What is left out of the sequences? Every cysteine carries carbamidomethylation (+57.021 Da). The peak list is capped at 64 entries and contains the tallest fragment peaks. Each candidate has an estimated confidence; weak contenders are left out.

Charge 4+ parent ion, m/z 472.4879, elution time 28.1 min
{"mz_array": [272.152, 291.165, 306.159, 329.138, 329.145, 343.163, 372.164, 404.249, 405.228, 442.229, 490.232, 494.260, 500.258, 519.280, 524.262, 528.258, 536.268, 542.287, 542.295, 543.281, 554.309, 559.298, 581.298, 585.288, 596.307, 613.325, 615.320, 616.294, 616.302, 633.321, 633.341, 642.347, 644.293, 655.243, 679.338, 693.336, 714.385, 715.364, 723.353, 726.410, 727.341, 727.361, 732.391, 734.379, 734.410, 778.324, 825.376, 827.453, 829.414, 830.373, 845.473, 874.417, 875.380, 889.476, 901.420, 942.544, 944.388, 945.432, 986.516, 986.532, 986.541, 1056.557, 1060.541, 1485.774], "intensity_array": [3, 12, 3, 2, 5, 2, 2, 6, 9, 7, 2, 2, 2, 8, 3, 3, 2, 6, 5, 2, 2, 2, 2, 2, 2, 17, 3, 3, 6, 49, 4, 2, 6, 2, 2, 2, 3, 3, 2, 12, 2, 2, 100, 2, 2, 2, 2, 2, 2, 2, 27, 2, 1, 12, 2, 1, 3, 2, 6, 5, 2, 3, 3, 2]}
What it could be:
1. GQTDKYHAPYIAHVMR (confidence 0.99)
PTMs: none | Bond coverage: 10 of 15 | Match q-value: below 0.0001 | Precursor neutral mass: 1885.922 Da
Assigned peaks: y2 = 306.159; y3 = 405.228; y4 = 542.287; y5-NH3 = 596.307; y5 = 613.325; y11++ = 679.338; y6 = 726.410; b7 = 830.373; y7 = 889.476; b8 = 901.420; y8 = 986.532; y12 = 1485.774
Probably mixed in: VLVNDISGK, 2+, precursor 472.77. Ions: y3 = 291.165; y4 = 404.249; y5 = 519.280; y6 = 633.321; y7 = 732.391; y8 = 845.473

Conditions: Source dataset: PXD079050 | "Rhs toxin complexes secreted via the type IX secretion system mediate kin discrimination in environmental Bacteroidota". Species sampled: Chryseobacterium nematophagum. Sample conditions: material: culture supernatant (secreted proteins); genotype: wild type; time: overnight culture; extract: TCA precipitation. Protein cleavage by trypsin. Run on timsTOF HT.